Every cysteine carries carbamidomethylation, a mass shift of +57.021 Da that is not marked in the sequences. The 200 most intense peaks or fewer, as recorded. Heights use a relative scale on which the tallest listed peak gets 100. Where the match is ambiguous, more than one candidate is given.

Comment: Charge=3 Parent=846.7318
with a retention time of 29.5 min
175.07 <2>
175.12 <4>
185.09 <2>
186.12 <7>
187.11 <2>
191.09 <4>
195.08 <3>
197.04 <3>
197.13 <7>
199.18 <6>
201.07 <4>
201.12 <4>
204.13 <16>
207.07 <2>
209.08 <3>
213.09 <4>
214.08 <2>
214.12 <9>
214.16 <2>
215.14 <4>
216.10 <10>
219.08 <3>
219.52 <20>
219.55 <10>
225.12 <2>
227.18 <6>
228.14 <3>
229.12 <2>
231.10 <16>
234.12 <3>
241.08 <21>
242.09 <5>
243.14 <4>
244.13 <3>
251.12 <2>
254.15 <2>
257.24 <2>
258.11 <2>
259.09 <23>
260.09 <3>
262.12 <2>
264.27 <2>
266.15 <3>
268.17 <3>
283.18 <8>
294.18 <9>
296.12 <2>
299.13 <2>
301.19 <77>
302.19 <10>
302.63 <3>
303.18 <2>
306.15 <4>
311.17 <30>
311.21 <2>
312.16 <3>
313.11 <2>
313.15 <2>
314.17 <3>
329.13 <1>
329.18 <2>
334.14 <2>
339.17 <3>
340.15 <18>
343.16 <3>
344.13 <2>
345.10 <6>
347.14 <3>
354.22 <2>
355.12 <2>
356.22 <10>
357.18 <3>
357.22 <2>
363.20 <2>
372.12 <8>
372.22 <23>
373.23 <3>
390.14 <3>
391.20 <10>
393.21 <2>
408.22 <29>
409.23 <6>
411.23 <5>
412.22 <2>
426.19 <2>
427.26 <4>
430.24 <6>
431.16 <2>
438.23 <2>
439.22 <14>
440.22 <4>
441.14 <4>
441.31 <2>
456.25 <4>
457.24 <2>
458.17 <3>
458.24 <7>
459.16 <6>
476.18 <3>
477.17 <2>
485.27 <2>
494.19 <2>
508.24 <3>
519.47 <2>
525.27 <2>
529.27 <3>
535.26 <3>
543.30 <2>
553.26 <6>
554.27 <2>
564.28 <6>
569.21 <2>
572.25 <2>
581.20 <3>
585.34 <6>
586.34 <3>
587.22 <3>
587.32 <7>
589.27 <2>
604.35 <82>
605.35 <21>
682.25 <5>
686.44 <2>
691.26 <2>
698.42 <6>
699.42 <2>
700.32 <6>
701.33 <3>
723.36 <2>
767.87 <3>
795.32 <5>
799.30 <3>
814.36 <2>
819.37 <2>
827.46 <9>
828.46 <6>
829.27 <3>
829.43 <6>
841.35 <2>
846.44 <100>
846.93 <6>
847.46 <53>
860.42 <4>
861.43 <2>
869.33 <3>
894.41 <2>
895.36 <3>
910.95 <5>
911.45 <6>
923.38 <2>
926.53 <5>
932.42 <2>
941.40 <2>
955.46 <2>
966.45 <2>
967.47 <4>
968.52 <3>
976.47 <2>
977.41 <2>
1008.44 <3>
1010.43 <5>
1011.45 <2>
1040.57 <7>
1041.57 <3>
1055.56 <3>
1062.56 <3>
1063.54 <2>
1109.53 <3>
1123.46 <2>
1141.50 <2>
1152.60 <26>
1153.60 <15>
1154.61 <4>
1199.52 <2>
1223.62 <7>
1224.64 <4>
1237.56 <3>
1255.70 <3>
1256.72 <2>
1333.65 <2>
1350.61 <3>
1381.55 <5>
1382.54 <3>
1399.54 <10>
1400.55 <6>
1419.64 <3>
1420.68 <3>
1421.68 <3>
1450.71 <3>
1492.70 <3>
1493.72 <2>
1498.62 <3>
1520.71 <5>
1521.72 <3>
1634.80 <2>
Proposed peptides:
#1 EEMSQLTGQNSGDVNVEINVAPGK with a sodium ion in place of a proton (+21.982 Da) (unlocalised) (confidence 0.90)
Protein: Keratin, type I cytoskeletal 9 (KRT9, P35527); Observed mass: 2537.174 Da
Ions assigned:
204.13  y2
301.19  y3
372.22  y4
585.34  y6
698.42  y7
827.46  y8
926.53  y9
1040.57  y10
1333.65  y13
1420.68  y14
767.87  y15(2+)
860.42  y17(2+)
910.95  y18(2+)
967.47  y19(2+)
259.09  b2
390.14  b3
477.17  b4
1399.54  b13
1498.62  b14
186.12  y2-18
187.11  y2-17
283.18  y3-18
241.08  b2-18
372.12  b3-18
459.16  b4-18
587.22  b5-18
1381.55  b13-18
231.10  a2
268.17  int. VAP
311.17  int. SQL-18
329.13  int. MSQ-18
329.18  int. SQL
339.17  int. EIN-18
343.16  int. NVE
347.14  int. MSQ
357.18  int. EIN
456.25  int. NVEI
476.18  int. EMSQ
242.09  b2-18 iso1
260.09  b2 iso1
302.19  y3 iso1
373.23  y4 iso1
586.34  y6 iso1
699.42  y7 iso1
911.45  y18(2+) iso1
1041.57  y10 iso1
1421.68  y14 iso1

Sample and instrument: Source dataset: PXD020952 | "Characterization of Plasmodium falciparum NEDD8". Material from Plasmodium falciparum D10 was analysed. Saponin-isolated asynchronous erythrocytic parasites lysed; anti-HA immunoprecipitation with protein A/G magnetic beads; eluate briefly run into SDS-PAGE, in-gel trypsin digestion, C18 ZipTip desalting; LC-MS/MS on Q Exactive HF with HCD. Recorded for this sample: strain: D10; material: asexual erythrocytic stage parasites (saponin-isolated); treatment: anti-HA immunoprecipitation; medium: RPMI1640-albumax in human erythrocytes; time: asynchronous culture; extract: anti-HA immunoprecipitate, in-gel trypsin digest. Cleaved with trypsin. Instrument: Q Exactive HF (fragmentation by HCD).